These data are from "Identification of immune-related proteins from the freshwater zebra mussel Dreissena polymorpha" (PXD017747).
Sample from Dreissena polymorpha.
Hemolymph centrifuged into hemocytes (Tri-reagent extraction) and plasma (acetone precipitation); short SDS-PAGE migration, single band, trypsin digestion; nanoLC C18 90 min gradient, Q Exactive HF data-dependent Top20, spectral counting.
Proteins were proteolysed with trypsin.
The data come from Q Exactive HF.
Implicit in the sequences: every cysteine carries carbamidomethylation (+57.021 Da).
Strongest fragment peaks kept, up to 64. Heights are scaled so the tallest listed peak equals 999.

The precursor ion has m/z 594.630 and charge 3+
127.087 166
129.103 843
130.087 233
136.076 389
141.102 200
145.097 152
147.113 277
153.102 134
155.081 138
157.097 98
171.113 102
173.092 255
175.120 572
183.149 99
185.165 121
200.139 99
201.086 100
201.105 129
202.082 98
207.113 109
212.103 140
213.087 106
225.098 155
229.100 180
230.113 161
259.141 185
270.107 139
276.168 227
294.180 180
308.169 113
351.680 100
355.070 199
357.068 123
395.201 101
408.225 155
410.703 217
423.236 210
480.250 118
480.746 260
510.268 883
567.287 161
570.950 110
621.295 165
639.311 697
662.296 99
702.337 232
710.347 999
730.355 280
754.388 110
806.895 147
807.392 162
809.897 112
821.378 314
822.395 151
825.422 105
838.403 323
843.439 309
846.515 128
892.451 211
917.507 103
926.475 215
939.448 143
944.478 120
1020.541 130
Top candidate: ATGIHSYLTQAESFTR
Probability correct: 0.99
Molecular formula: C78H120N22O26; Calculated monoisotopic mass: 1780.8744 Da; Bond coverage: 14 of 15; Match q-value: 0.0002; Neutral mass: 1780.868 Da
Fragment ions:
710.35: y6
510.27: y4
639.31: y5
175.12: y1
136.08: immonium Y
838.40: y7
821.38: y7-NH3
843.44: b8
730.36: b7
173.09: b2
276.17: y2
410.70: y7-H2O^2
926.48: b9-H2O
423.24: y3
259.14: y2-NH3
621.30: y5-H2O
567.29: b6
230.11: b3
225.10: int(HS)
145.10: a2
939.45: y8
212.10: b3-H2O
155.08: b2-H2O
944.48: b9
480.25: b5
570.95: y15^3
825.42: b8-H2O
171.11: int(GI)
395.20: int(GIHS)
201.09: int(AE)